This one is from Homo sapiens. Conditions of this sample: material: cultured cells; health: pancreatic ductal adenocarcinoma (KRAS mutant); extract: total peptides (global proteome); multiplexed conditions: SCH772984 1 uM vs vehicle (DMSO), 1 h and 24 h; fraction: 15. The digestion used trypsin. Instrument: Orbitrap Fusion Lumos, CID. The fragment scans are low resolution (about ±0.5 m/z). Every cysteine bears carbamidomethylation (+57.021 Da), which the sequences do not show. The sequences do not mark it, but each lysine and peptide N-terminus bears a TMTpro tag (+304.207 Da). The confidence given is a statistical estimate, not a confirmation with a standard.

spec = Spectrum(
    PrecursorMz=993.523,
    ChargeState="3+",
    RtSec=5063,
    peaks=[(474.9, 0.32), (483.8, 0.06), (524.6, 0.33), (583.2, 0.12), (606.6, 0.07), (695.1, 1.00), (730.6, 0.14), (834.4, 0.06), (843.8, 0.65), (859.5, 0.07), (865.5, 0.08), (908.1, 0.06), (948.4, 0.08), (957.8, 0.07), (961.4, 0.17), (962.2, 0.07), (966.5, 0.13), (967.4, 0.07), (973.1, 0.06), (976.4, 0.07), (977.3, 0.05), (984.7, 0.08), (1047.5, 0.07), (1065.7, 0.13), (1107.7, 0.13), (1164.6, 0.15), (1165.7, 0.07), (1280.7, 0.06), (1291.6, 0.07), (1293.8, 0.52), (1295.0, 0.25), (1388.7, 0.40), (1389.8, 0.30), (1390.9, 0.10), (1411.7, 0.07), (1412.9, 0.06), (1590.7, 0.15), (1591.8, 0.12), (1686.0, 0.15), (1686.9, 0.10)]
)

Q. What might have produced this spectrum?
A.
1. TVTCVTVVEPEAPPSPDVLQAATHR, probability 0.99

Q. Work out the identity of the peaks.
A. 483.8: b6^2+, 524.6: y15-H2O^3+ or b7-H2O^2+, 583.2: b8^2+, 606.6: b3, 695.1: y13^2+, 730.6: y14^2+, 834.4: y16-H2O^2+, 843.8: y16^2+, 865.5: b5, 908.1: y17^2+, 957.8: y18^2+, 966.5: b6, 967.4: b6 iso1, 1065.7: b7, 1107.7: y10, 1164.6: b8, 1165.7: b8 iso1, 1291.6: y12, 1293.8: b9, 1388.7: y13, 1389.8: y13 iso1, 1590.7: b12, 1591.8: b12 iso1, 1686.0: y16, 1686.9: y16 iso1

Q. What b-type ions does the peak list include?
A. b3, b5, b6, b7, b8, b9 and b12.